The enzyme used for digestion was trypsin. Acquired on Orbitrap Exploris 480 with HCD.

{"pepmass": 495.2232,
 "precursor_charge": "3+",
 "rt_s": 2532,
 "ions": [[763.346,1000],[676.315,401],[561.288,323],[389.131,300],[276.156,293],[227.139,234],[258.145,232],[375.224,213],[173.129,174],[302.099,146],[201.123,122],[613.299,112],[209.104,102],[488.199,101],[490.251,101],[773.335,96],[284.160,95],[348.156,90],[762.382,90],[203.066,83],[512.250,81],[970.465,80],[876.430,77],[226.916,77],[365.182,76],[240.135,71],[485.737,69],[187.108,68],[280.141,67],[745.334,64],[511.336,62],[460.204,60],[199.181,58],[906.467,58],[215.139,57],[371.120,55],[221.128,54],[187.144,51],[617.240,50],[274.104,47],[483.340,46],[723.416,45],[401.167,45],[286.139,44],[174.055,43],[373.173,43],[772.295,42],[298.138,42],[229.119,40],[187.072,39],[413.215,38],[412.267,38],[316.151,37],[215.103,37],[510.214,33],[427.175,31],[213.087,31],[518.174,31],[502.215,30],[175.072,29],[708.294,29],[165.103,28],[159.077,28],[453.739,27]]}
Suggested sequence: AHTMTDDVTFW(diox)K
ID confidence: unlikely
Not ruled out: n/a
Precursor neutral mass: 1482.648 Da
Peak assignments: b2 = 209.104 | y2-NH3 = 348.156 | y2 = 365.182 | b8-H2O^2 = 427.175 | y3 = 512.250 | y4 = 613.299 | b7 = 772.295